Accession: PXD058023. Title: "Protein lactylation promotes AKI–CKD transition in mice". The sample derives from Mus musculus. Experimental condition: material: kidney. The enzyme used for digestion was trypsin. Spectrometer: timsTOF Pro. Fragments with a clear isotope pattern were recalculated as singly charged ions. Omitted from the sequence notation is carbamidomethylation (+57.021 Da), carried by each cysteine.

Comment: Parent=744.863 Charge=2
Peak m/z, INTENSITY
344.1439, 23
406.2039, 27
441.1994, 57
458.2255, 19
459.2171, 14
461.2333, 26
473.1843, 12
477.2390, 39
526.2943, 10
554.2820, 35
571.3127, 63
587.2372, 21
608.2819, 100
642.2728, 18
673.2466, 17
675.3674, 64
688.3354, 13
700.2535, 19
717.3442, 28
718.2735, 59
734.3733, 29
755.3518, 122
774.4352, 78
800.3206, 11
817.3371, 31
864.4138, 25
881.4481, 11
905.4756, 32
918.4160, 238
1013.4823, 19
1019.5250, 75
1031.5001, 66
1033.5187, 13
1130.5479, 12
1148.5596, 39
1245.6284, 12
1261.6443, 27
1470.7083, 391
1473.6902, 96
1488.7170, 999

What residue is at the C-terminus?
Arginine, R.

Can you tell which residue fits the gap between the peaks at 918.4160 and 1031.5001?
They sit 113.0841 apart, and that matches leucine or isoleucine (L/I) (residue mass 113.0841).

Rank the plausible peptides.
1. QDK[+86.0368]IYFMAGSSR (90%)

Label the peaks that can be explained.
406.2039 is y4, 441.1994 is b3-NH3, 458.2255 is b3, 477.2390 is y5, 554.2820 is b4-NH3, 571.3127 is b4, 608.2819 is y6, 717.3442 is b5-NH3, 734.3733 is b5, 755.3518 is y7, 864.4138 is b6-NH3, 881.4481 is b6, 918.4160 is y8, 1013.4823 is y9-H2O, 1031.5001 is y9, 1245.6284 is y10, 1488.7170 is precursor

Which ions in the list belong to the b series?
b3, b4, b5 and b6.